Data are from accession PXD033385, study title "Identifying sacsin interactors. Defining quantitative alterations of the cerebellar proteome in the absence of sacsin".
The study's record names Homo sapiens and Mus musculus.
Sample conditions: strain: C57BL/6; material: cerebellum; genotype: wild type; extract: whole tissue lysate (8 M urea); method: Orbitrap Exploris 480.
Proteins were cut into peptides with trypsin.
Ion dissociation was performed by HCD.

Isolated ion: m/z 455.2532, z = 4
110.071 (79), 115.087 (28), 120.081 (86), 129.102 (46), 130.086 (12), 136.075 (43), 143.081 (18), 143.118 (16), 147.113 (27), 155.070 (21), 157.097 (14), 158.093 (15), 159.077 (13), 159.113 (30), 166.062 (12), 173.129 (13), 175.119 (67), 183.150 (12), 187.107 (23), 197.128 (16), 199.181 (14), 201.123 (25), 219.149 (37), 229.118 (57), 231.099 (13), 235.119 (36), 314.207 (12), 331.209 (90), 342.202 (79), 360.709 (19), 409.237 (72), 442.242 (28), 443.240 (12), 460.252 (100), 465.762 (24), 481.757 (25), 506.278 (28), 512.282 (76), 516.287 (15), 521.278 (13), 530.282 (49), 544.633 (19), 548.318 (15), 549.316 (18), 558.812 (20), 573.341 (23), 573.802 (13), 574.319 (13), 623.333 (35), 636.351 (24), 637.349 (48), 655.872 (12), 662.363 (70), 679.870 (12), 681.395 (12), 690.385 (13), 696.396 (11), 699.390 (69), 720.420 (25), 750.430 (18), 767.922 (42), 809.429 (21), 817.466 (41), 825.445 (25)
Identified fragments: 175.119 y1, 331.209 y3, 460.252 y4, 573.341 y5, 521.278 y9^2, 655.872 y11^2, 699.390 y12^2, 767.922 y13^2, 512.282 y13^3, 544.633 y14^3, 187.107 b2, 558.812 b10^2, 623.333 b11^2, 679.870 b12^2, 158.093 y1-NH3, 442.242 y4-H2O, 690.385 y12-H2O^2, 159.113 a2, 110.071 Imm-H
Peptide matches:
* VSPHSLRIPEELEGVR - 0.99
Mass error: +2.3 ppm
Share of listed intensity explained: 38%
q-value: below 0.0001
Observed mass: 1816.984 Da
Order not shown by the fragments: V1-S2, L6-R7, I8-E10, G14-V15